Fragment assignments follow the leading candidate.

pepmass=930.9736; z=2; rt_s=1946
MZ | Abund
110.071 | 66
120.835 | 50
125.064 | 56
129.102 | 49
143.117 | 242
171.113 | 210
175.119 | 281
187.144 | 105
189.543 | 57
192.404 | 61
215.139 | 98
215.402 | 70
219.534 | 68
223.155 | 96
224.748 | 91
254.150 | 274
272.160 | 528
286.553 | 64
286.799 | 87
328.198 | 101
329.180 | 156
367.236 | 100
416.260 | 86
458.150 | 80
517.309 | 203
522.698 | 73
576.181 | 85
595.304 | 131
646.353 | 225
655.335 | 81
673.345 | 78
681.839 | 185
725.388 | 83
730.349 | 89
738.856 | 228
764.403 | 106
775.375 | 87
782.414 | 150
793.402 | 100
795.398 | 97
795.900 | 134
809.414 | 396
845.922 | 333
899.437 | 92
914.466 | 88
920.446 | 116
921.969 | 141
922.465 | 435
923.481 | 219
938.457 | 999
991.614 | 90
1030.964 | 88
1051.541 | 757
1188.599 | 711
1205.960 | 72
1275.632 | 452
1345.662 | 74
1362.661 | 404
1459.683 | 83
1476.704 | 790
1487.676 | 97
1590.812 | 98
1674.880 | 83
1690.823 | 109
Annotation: y1 +R (175.119) | y3 +AK(+42.01) (416.260) | y4 +T (517.309) | y5 +E (646.353) | y6 +Y (809.414) | y7 +E (938.457) | y8 +I (1051.541) | y9 +H (1188.599) | y10 +S (1275.632) | y11 +S (1362.661) | y11^2+ (681.839) | y12 +N (1476.704) | y12^2+ (738.856) | y13^2+ +I (795.398) | y14 +T (1690.823) | y14^2+ (845.922) | b2 +GI (171.113) | b3 +T (272.160) | b7 (673.345) | y2-NH3 (328.198) | y7-H2O (920.446) | y12-NH3 (1459.683) | y12-NH3^2+ (730.349) | b3-H2O (254.150) | b4-H2O (367.236) | b7-H2O (655.335) | a2 (143.117) | p-H2O^2+ (921.969) | p-NH3^2+ (922.465) | IT-CO internal (187.144) | IT internal (215.139) | TIN internal (329.180) | H immonium (110.071) | y13^2+ isotope (795.900)
Candidate: GITINSSHIEYETAK(+42.01)R 90%
Elemental formula: C80H129N23O28 | Share of listed intensity explained: 78% | Bonds covered: 13 of 15 | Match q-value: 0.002 | Precursor neutral mass: 1859.933 Da | Order not shown by the fragments: G1-I2, A14-K15

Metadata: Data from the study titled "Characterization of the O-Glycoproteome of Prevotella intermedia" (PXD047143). This one is from Prevotella intermedia ATCC 25611 = DSM 20706. The sample was digested using trypsin. Run on Orbitrap Fusion Lumos.